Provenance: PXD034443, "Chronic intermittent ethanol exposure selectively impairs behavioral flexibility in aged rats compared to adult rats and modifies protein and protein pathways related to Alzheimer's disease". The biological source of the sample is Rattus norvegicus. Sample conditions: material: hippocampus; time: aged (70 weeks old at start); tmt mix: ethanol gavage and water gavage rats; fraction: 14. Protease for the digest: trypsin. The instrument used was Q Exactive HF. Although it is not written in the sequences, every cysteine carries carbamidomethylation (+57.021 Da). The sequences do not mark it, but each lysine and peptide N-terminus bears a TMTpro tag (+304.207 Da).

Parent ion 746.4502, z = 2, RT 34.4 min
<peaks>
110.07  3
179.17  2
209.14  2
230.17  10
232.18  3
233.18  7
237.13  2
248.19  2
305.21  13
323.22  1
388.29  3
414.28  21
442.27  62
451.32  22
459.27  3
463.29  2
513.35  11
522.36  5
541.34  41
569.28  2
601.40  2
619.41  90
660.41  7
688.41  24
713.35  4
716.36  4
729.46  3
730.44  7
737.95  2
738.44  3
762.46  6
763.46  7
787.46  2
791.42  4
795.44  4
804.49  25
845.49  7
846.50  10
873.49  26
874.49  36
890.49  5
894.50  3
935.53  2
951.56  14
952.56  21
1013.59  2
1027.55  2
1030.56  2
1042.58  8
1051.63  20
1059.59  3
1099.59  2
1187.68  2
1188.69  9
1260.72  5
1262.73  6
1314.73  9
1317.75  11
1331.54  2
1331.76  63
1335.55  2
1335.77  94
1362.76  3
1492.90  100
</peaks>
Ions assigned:
* 110.07 = imm H
* 305.21 = cleaved tag
* 414.28 = a1
* 442.27 = b1
* 451.32 = y1
* 513.35 = a2
* 522.36 = y2
* 541.34 = b2
* 601.40 = y3-H2O
* 619.41 = y3
* 660.41 = a3
* 688.41 = b3
* 729.46 = y4-H2O
* 730.44 = y4-NH3
* 787.46 = y5-NH3
* 804.49 = y5
* 845.49 = a5
* 873.49 = b5
* 951.56 = y6
Suggested sequence: HVFGQPAK, probability 0.99
Modifications: only the fixed ones | Monoisotopic mass: 1490.8855 Da | Mass error: +0.2 ppm | Share of listed intensity explained: 44% | Backbone bonds with an ion: 6 of 7 | Protein: Coronin-1A (Coro1a, Q91ZN1) | Location: 13-20 | Taxon: Rattus norvegicus | Precursor neutral mass: 1490.886 Da | Order taken from the database: G4-Q5